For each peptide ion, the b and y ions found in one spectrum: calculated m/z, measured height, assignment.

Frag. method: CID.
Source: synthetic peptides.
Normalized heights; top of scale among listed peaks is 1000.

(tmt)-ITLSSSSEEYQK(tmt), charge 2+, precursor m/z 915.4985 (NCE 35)
343.2543|370 b_1
376.2757|340 y_1
444.3019|410 b_2
504.3343|250 y_2
557.3860|400 b_3
644.4180|430 b_4
667.3976|660 y_3
731.4501|220 b_5
744.3750|20 y_11++
796.4402|460 y_4
818.4821|220 b_6
905.5141|80 b_7
925.4828|120 y_5
1012.5148|370 y_6
1034.5568|300 b_8
1099.5469|400 y_7
1163.5994|530 b_9
1186.5789|540 y_8
1273.6110|910 y_9
1326.6626|230 b_10
1386.6949|380 y_10
1454.7212|320 b_11
1487.7427|1000 y_11

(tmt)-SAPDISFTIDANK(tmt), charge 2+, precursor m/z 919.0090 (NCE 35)
317.2022|140 b_1
376.2757|140 y_1
388.2393|280 b_2
490.3187|110 y_2
561.3558|970 y_3
562.8111|130 y_8++
600.3190|1000 b_4
676.3827|280 y_4
713.4031|200 b_5
725.3930|20 y_11++
760.9116|20 y_12++
789.4668|140 y_5
800.4351|130 b_6
890.5145|220 y_6
947.5035|90 b_7
1037.5829|160 y_7
1048.5513|90 b_8
1124.6149|360 y_8
1161.6353|90 b_9
1237.6990|730 y_9
1276.6622|770 b_10
1347.6993|60 b_11
1352.7260|30 y_10
1449.7787|560 y_11
1461.7423|80 b_12
1520.8158|100 y_12

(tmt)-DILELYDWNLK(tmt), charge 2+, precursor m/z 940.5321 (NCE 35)
345.1971|160 b_1
376.2757|290 y_1
458.2812|150 b_2
489.3598|120 y_2
571.3653|200 b_3
603.4027|130 y_3
700.4079|570 b_4
711.8951|50 y_9++
789.4821|1000 y_4
813.4919|340 b_5
904.5090|400 y_5
976.5552|140 b_6
1067.5723|420 y_6
1091.5822|1000 b_7
1180.6564|380 y_7
1277.6615|70 b_8
1309.6990|290 y_8
1391.7045|140 b_9
1422.7831|200 y_9
1504.7885|150 b_10
1535.8671|160 y_10

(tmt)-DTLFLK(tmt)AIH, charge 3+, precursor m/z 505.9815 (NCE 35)
156.0768|70 y_1
269.1608|20 y_2
340.1979|20 y_3
349.2315|10 y_4++
405.7736|10 y_5++
559.3289|30 b_3
588.8733|170 b_6++
624.3918|500 b_7++
680.9338|1000 b_8++
706.3973|20 b_4

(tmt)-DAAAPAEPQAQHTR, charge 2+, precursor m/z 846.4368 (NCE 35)
276.1666|10 y_2
345.1971|250 b_1
413.2256|30 y_3
416.2343|250 b_2
487.2714|650 b_3
519.2598|20 y_9++
541.2841|30 y_4
558.3085|900 b_4
567.7861|10 y_10++
612.3212|30 y_5
655.3613|30 b_5
708.8571|20 b_12++
726.3984|110 b_6
759.3809|30 b_13++
855.4410|240 b_7
966.4752|60 y_8
1037.5123|50 y_9
1080.5522|30 b_9
1134.5651|1000 y_10
1151.5895|30 b_10
1205.6022|220 y_11
1276.6393|120 y_12
1279.6479|40 b_11
1347.6764|170 y_13
1416.7069|10 b_12
1517.7546|30 b_13

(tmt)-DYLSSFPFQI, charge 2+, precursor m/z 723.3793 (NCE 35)
260.1605|30 y_2
504.2816|560 y_4
508.2605|20 b_2
621.3445|70 b_3
651.3501|60 y_5
708.3766|60 b_4
738.3821|20 y_6
795.4086|80 b_5
825.4141|30 y_7
942.4770|1000 b_6
1186.5981|70 b_8

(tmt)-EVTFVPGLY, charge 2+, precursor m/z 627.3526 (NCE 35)
295.1652|10 y_2
449.2395|890 y_4
548.3079|20 y_5
706.3973|20 b_4
805.4657|1000 b_5
959.5400|60 b_7
1072.6240|10 b_8